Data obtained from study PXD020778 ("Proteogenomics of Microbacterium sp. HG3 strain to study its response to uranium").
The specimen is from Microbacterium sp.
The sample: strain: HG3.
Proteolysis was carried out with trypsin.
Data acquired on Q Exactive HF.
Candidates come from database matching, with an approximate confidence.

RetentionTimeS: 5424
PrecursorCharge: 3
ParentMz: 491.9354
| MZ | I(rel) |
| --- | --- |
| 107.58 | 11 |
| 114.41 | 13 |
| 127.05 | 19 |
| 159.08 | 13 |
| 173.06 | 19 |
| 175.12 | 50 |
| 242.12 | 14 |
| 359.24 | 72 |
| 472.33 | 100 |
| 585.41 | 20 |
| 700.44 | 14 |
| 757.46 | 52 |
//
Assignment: GDATTGTLGDILALR
Reliability: very high
Calculated monoisotopic mass: 1472.7835 Da
Precursor error: +0.6 ppm
Backbone bonds with an ion: 7 of 14
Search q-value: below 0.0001
Observed mass: 1472.784 Da
Order not fixed by the main ion series: G1-D2, A3-L8, A13-L14
Identified fragments:
| m/z | ion |
|---|---|
| 159.08 | int TG |
| 173.06 | b2+ |
| 175.12 | y1+ |
| 359.24 | y3+ |
| 472.33 | y4+ |
| 585.41 | y5+ |
| 700.44 | y6+ |
| 757.46 | y7+ |